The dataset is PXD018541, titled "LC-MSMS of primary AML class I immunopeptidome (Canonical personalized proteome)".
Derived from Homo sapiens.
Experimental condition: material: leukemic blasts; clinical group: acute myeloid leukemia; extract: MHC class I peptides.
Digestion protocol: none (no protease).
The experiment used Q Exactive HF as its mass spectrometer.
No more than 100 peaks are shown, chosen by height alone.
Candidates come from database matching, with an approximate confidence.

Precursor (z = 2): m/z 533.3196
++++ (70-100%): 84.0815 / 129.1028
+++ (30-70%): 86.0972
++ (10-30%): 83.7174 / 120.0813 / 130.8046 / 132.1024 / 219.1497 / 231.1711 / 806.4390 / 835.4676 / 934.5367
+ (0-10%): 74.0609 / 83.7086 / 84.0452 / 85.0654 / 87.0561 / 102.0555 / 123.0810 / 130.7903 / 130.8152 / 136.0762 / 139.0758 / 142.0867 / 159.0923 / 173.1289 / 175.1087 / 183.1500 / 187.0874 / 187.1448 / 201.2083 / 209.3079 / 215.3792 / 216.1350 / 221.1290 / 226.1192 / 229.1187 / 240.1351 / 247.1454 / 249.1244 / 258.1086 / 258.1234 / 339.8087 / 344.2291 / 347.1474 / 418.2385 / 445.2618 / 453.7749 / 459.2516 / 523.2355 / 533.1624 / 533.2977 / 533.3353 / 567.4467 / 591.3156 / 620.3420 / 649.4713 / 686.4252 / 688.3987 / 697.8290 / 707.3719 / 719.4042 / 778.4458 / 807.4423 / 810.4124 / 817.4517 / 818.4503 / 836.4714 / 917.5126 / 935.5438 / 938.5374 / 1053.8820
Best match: KSKKDTFVL (high)
Modified residues: none
Elemental formula: C49H84N12O14
Theoretical neutral mass: 1064.6230 Da
Intensity explained: 44%
Protein: Mis18-binding protein 1 (MIS18BP1, Q6P0N0)
Position in protein: 262-270
Precursor neutral mass: 1064.625 Da
Order not fixed by the main ion series: K1-S2, K4-T6
Ion assignments: 132.1024 [y1 +L], 231.1711 [y2 +V], 216.1350 [b2 +KS], 344.2291 [b3 +K], 688.3987 [b6 +KDT], 835.4676 [b7 +F], 418.2385 [b7 2+], 934.5367 [b8 +V], 817.4517 [b7-H2O], 917.5126 [b8-NH3], 74.0609 [T immonium], 84.0815 [K-NH3 immonium], 86.0972 [L/I immonium], 120.0813 [F immonium], 818.4503 [b7-H2O M+1], 836.4714 [b7 M+1], 935.5438 [b8 M+1]